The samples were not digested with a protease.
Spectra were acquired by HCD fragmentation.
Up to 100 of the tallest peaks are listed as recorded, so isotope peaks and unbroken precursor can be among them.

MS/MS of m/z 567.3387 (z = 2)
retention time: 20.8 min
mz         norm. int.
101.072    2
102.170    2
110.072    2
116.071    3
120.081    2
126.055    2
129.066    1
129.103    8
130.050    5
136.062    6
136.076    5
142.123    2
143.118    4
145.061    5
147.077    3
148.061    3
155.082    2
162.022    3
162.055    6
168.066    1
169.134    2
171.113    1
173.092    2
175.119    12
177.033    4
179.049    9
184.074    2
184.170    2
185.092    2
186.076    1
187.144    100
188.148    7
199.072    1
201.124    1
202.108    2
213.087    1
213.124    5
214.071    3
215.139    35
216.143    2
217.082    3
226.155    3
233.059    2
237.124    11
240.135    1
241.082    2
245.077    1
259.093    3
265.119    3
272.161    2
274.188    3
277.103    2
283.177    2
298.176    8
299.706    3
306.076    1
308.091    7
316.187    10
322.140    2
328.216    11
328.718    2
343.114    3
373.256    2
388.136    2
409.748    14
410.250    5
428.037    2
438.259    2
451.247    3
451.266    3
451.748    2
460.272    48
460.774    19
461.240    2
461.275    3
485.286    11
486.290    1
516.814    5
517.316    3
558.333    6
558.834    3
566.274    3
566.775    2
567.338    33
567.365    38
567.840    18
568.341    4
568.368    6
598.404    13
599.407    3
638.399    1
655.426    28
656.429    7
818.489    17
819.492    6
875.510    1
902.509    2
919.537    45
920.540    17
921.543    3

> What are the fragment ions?
y1 175.119
y2 274.188
y3 373.256
y5 598.404
y5++ 299.706
y6 655.426
y6++ 328.216
y7 818.489
y7++ 409.748
y8 919.537
y8++ 460.272
y9++ 516.814
b2 215.139
b3 316.187
y6-NH3 638.399
y8-NH3 902.509
y8-H2O++ 451.266
b3-H2O 298.176
b4-H2O 461.240
a2 187.144
precursor-H2O++ 558.333
precursor++ 567.338
internal GP 155.082
internal PK 226.155
internal TY-CO 237.124
internal TY 265.119
internal GPK 283.177
internal TYG 322.140
imm. Y 136.076
a2 isotope 188.148
b2 isotope 216.143
y6++ isotope 328.718
y7++ isotope 410.250
y8++ isotope 460.774
y8++ 2nd isotope 461.275
y9++ isotope 517.316
precursor-H2O++ isotope 558.834
precursor++ isotope 567.840
precursor++ 2nd isotope 568.341
y5 isotope 599.407
y6 isotope 656.429
y7 isotope 819.492
y8 isotope 920.540
y8 2nd isotope 921.543

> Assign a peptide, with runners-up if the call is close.
TITYGPKVVR
Assignment confidence: confident, 99%